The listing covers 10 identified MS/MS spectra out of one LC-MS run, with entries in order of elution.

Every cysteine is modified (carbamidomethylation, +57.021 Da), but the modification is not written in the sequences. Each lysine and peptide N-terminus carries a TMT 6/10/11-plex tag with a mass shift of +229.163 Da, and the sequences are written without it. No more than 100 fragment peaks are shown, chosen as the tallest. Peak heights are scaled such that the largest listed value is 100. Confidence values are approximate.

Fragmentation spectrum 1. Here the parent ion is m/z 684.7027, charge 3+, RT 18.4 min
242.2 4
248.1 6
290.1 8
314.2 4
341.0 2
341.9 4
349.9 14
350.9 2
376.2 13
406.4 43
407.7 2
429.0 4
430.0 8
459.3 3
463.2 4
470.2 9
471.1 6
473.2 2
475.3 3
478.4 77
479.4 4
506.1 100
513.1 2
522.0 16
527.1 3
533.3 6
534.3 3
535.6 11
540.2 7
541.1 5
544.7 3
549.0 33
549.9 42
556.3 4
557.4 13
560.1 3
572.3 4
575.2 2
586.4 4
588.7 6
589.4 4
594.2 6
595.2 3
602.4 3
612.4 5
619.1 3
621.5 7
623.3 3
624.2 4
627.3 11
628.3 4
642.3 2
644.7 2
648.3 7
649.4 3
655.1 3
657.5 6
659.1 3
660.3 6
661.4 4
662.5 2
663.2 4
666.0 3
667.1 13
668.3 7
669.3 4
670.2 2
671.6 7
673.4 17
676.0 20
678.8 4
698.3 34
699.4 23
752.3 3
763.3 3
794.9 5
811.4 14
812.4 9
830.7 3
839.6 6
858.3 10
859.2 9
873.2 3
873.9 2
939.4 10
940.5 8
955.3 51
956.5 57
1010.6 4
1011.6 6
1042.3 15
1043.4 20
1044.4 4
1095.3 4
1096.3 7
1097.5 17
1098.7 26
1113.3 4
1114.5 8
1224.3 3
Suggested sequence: VQVAALQASPPLDQDDR (99%)
Organism: Homo sapiens
Assignments: 290.1 (y2), 406.4 (b6 2+), 478.4 (y8 2+), 506.1 (b8 2+), 522.0 (y9 2+), 549.0 (b9 2+), 556.3 (b3), 557.4 (y10 2+), 627.3 (b4), 628.3 (b4 isotope), 698.3 (b5), 811.4 (b6), 812.4 (b6 isotope), 858.3 (y7), 939.4 (b7), 955.3 (y8), 1010.6 (b8), 1042.3 (y9), 1097.5 (b9), 1113.3 (y10)

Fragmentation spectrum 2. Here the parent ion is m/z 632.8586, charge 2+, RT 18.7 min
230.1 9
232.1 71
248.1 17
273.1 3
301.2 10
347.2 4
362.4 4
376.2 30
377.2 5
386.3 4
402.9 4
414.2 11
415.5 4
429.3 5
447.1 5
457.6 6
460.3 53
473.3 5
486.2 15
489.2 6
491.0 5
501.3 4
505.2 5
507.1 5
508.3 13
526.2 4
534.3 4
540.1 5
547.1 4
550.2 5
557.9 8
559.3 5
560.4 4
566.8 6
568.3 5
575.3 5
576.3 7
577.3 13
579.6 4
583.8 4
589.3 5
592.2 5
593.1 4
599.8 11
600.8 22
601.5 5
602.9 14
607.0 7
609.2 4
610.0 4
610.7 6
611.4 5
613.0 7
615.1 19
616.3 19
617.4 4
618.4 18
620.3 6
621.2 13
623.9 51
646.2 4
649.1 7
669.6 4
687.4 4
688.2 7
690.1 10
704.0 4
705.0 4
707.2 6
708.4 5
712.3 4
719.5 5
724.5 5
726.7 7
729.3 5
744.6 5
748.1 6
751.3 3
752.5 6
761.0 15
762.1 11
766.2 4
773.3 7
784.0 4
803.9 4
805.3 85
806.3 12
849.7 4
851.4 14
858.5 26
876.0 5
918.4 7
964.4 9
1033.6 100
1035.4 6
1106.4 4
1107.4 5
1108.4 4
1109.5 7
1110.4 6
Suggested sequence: AIYLDIDGR (99%)
Organism: Homo sapiens
Assignments: 232.1 (y2), 273.1 (a1), 301.2 (b1), 347.2 (y3), 386.3 (a2), 414.2 (b2), 460.3 (y4), 559.3 (b3-H2O), 575.3 (y5), 577.3 (b3), 623.9 (prec-H2O 2+), 805.3 (b5), 806.3 (b5 isotope), 851.4 (y7), 918.4 (b6), 964.4 (y8), 1033.6 (b7)

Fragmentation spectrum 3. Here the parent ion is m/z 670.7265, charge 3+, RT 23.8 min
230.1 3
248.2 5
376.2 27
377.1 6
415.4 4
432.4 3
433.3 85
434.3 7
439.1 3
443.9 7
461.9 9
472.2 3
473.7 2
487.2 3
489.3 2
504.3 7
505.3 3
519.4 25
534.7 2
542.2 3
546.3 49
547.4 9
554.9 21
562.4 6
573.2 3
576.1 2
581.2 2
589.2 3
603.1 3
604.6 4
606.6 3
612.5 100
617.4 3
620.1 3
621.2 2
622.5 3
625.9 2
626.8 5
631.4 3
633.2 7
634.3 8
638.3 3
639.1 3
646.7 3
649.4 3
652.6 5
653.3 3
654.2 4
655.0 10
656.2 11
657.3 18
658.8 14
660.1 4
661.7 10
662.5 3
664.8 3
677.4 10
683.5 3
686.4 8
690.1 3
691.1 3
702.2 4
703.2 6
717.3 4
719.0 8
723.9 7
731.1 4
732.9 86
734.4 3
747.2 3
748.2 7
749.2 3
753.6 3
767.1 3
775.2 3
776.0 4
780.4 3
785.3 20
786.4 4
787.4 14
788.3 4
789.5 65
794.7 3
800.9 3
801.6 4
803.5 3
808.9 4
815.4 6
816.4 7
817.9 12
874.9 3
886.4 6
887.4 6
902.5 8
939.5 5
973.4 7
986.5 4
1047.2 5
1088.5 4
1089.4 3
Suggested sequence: EITIVHDADLQIGK (99%)
Organism: Homo sapiens
Assignments: 376.2 (y1), 377.1 (y1 isotope), 433.3 (y2), 434.3 (y2 isotope), 461.9 (b6 2+), 472.2 (b2), 519.4 (b7 2+), 546.3 (y3), 547.4 (y3 isotope), 554.9 (b8 2+), 612.5 (b9 2+), 657.3 (y4-NH3), 686.4 (b4), 732.9 (b11 2+), 785.3 (b5), 786.4 (b5 isotope), 787.4 (y5), 788.3 (y5 isotope), 789.5 (b12 2+), 902.5 (y6), 973.4 (y7), 1088.5 (y8), 1089.4 (y8 isotope)

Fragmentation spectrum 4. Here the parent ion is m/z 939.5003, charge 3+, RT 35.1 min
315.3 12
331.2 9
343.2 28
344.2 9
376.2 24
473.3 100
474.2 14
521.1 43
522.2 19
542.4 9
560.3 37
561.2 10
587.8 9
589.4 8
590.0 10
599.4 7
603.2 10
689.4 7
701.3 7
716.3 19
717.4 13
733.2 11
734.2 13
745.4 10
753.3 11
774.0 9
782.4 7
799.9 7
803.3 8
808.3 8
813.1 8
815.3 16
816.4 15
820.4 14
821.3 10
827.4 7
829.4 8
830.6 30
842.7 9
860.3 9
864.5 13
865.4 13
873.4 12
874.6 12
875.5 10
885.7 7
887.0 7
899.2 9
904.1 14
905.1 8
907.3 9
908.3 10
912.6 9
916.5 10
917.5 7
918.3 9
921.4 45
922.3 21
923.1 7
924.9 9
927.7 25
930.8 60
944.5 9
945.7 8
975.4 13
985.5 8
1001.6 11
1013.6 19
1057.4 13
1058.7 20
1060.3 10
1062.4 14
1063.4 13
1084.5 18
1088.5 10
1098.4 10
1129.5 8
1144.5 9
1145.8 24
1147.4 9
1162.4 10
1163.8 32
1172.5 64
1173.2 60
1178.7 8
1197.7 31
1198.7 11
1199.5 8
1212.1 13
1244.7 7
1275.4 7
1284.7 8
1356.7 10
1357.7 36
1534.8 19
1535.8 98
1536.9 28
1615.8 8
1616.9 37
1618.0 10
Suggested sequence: TPGLSQSLALSSDEILDDGQSPK (90%)
Assignments: 331.2 (b1), 376.2 (y1), 473.3 (y2), 474.2 (y2 isotope), 560.3 (y3), 561.2 (y3 isotope), 599.4 (b10 2+), 745.4 (y5), 808.3 (b14 2+), 912.6 (b16-H2O 2+), 921.4 (b16 2+), 975.4 (y7), 1013.6 (b8), 1088.5 (y8), 1163.8 (b21-H2O 2+), 1172.5 (b21 2+), 1197.7 (b10), 1198.7 (b10 isotope), 1212.1 (b22-H2O 2+), 1284.7 (b11), 1615.8 (b14)

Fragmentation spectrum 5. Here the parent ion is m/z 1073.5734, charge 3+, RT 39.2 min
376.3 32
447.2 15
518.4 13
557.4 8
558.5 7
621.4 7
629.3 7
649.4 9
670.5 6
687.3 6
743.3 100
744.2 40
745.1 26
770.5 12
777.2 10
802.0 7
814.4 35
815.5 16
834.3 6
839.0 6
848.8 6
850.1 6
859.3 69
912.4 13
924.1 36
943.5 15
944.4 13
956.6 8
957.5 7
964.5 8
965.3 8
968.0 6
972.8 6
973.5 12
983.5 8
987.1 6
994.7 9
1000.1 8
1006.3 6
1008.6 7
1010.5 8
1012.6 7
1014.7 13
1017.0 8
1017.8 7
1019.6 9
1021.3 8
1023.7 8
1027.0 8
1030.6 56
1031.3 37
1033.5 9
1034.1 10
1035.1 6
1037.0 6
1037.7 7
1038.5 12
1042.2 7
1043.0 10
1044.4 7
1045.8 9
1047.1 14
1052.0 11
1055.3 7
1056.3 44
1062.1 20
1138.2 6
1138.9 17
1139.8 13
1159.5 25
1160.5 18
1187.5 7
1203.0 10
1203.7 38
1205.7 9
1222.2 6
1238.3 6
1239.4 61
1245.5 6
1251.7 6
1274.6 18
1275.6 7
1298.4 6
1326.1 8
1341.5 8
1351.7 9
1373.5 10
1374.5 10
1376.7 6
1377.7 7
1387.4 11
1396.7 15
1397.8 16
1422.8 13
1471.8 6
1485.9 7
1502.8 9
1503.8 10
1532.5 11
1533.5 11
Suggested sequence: EYVRPGLPVTFIDEVDSEEAPQAAK (99%)
Organism: Homo sapiens
Assignments: 376.3 (y1), 447.2 (y2), 518.4 (y3), 621.4 (b3), 629.3 (y4-NH3), 687.3 (y11 2+), 743.3 (y5), 744.2 (y5 isotope), 777.2 (b4), 814.4 (y6), 815.5 (y6 isotope), 859.3 (b13 2+), 943.5 (y7), 973.5 (b15 2+), 1030.6 (b16 2+), 1044.4 (b7), 1138.9 (b18 2+), 1159.5 (y9), 1160.5 (y9 isotope), 1203.0 (b19 2+), 1274.6 (y10), 1275.6 (y10 isotope), 1351.7 (b22 2+), 1373.5 (y11), 1374.5 (y11 isotope), 1471.8 (b11-NH3), 1502.8 (y12), 1503.8 (y12 isotope)

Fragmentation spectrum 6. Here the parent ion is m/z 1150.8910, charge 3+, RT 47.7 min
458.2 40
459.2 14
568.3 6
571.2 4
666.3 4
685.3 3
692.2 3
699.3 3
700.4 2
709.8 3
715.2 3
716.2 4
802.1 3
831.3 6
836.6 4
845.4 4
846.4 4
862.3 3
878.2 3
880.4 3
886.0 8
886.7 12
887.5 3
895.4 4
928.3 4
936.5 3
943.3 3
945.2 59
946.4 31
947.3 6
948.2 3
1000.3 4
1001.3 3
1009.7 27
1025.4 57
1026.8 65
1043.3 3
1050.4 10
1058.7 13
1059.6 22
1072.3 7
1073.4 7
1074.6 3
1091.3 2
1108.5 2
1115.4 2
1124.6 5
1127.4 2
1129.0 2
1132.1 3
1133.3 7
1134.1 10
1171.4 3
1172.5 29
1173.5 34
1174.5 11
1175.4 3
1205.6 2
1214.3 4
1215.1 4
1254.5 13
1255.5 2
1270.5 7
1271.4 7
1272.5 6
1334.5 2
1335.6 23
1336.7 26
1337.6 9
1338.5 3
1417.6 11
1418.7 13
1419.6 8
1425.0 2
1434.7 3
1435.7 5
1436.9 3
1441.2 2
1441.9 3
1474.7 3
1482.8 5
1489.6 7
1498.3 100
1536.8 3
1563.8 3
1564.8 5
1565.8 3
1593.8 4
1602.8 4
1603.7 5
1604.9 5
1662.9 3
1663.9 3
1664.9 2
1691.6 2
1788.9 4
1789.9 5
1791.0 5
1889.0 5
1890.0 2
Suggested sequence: VGDTNDNPPMFGQSVVEVYFPENNIPGER (99%)
Organism: Homo sapiens
Assignments: 458.2 (y4), 459.2 (y4 isotope), 685.3 (y6), 699.3 (b5-NH3), 831.3 (b6), 845.4 (b14 2+), 886.0 (b15-H2O 2+), 945.2 (b7), 946.4 (b7 isotope), 1025.4 (y9), 1058.7 (b18 2+), 1172.5 (y10), 1270.5 (b10), 1335.6 (y11), 1417.6 (b11), 1434.7 (y12), 1474.7 (b12), 1563.8 (y13), 1602.8 (b13), 1603.7 (b13 isotope), 1662.9 (y14), 1663.9 (y14 isotope), 1788.9 (b15), 1789.9 (b15 isotope)

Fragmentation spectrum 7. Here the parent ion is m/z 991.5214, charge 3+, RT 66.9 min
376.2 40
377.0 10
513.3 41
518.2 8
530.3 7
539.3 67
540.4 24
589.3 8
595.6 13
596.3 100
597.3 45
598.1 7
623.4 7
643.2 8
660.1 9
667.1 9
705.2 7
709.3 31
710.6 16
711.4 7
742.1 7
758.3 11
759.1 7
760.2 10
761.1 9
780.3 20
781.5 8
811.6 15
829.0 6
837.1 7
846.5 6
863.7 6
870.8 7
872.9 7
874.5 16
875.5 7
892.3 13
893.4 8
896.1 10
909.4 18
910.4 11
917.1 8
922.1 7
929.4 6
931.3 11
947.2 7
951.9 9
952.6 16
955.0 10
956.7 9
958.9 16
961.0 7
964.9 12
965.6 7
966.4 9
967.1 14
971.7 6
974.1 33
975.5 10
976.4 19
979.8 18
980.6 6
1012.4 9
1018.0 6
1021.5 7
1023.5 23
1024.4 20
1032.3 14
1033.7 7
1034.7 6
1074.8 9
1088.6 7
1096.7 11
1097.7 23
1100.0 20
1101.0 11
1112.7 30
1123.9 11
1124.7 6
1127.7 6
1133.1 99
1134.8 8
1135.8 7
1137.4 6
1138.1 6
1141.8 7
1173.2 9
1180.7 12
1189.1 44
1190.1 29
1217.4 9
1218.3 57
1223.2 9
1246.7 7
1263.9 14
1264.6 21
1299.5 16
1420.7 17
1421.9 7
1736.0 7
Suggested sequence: GPEPGPQPTMEGDVLDTLEALGYK (90%)
Organism: Homo sapiens
Assignments: 376.2 (y1), 377.0 (y1 isotope), 513.3 (b3), 539.3 (y2), 540.4 (y2 isotope), 596.3 (y3), 597.3 (y3 isotope), 709.3 (y4), 780.3 (y5), 781.5 (y5 isotope), 811.6 (b14 2+), 874.5 (b7-H2O), 875.5 (b7-H2O isotope), 892.3 (b7), 893.4 (b7 isotope), 909.4 (y6), 910.4 (y6 isotope), 967.1 (b17-H2O 2+), 976.4 (b17 2+), 1023.5 (b18-H2O 2+), 1173.2 (y20-H2O 2+), 1189.1 (b21 2+), 1217.4 (b22 2+), 1299.5 (b23 2+)

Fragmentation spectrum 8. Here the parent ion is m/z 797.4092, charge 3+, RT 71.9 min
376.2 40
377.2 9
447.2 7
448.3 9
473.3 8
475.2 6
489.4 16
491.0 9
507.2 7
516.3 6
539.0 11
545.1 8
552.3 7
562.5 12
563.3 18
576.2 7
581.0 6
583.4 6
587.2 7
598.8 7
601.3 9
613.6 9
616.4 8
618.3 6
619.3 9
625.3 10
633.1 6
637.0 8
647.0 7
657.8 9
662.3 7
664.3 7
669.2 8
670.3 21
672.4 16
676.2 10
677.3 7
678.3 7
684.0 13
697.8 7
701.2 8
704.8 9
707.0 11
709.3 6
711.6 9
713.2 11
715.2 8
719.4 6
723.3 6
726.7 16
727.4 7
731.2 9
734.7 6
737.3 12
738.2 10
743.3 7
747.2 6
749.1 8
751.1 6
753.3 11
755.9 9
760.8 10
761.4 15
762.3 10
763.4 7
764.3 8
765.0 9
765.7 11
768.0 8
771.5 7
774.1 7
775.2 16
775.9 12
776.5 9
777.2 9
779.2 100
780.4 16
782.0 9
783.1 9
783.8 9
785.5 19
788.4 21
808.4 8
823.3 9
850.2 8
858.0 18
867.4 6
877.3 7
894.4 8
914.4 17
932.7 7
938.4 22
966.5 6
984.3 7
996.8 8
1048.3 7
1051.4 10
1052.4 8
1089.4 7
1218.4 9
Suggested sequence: NYFENTDILIYVIDSADR (90%)
Organism: Homo sapiens
Assignments: 448.3 (y4), 507.2 (b2), 545.1 (y5-H2O), 563.3 (y5), 670.3 (b9 2+), 676.2 (y6), 808.4 (b11 2+), 858.0 (b12 2+), 914.4 (b13 2+), 938.4 (y8), 1051.4 (y9), 1052.4 (y9 isotope)

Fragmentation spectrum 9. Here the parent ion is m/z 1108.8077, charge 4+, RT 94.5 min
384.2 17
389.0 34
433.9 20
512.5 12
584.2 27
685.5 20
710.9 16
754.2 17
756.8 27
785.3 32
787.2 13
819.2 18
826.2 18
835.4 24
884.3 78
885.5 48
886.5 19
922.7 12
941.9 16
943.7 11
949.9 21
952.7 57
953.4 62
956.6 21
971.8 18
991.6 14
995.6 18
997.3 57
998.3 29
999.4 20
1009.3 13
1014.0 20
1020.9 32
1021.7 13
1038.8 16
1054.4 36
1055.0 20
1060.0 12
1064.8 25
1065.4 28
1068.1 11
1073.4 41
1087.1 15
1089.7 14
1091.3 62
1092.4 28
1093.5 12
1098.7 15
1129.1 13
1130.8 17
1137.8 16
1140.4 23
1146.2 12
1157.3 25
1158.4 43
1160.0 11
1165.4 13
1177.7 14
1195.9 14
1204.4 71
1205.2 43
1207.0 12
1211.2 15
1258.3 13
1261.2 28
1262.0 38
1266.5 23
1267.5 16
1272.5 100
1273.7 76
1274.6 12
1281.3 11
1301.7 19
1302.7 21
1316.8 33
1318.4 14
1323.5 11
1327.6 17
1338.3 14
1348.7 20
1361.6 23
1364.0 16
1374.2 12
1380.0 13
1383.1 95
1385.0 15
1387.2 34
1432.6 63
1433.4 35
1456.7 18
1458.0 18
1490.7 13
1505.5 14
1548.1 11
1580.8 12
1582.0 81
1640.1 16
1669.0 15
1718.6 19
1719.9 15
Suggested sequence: QPENSVLCDPSLVDEIFDQIPELLEHHEQFLEQVR (98%)
Organism: Homo sapiens
Assignments: 384.2 (y3-H2O), 584.2 (b3), 754.2 (y18 3+), 785.3 (b5), 884.3 (b6), 885.5 (b6 isotope), 952.7 (y15 2+), 997.3 (b7), 998.3 (b7 isotope), 1054.4 (y26 3+), 1073.4 (y17 2+), 1087.1 (b17 2+), 1130.8 (y18 2+), 1157.3 (b8), 1204.4 (y19 2+), 1272.5 (b9), 1273.7 (b9 isotope), 1383.1 (y22 2+), 1387.2 (b33 3+), 1432.6 (y23 2+), 1456.7 (b11), 1580.8 (y26 2+), 1718.6 (y28 2+)

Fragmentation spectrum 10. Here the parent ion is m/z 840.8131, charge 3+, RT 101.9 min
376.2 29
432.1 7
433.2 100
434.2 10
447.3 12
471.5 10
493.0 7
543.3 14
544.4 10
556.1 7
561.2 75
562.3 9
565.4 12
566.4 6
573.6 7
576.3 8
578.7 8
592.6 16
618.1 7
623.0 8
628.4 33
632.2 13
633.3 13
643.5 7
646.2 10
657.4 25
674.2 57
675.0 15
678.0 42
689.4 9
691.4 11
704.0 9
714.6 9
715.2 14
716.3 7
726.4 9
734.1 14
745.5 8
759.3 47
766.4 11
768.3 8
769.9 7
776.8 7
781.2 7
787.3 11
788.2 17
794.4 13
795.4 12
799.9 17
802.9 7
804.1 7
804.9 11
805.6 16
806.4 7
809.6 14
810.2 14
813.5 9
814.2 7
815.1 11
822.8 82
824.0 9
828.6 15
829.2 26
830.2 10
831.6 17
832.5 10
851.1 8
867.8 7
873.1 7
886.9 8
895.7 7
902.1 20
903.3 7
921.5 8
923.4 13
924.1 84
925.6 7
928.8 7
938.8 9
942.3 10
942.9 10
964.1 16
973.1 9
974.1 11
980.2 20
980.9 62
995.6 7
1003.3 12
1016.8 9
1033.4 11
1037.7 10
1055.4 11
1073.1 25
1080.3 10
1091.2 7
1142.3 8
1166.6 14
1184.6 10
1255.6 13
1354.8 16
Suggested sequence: ELEDLIIEAVYTDIIQGK (99%)
Organism: Homo sapiens
Assignments: 376.2 (y1), 433.2 (y2), 434.2 (y2 isotope), 561.2 (y3), 562.3 (y3 isotope), 628.4 (b9 2+), 633.3 (y9 2+), 674.2 (y4), 675.0 (y4 isotope), 678.0 (b10 2+), 759.3 (b11 2+), 787.3 (y5), 829.2 (b5), 830.2 (b5 isotope), 924.1 (b14 2+), 942.3 (b6), 980.9 (b15 2+), 1003.3 (y7), 1055.4 (b7), 1166.6 (y8), 1184.6 (b8), 1255.6 (b9), 1354.8 (b10)

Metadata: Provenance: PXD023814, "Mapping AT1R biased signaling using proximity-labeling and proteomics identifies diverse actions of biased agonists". The sample material stems from Homo sapiens. The sample: material: cells (streptavidin-enriched proximity-labeled proteins); genotype: doxycycline-inducible AT1R-APEX overexpression; extract: biotin-streptavidin enrichment; method: TMT multiplexed labeling, Orbitrap. Protease used: trypsin. Precursor fragmentation: CID. Fragment masses are of low resolution, good to about 0.5 m/z.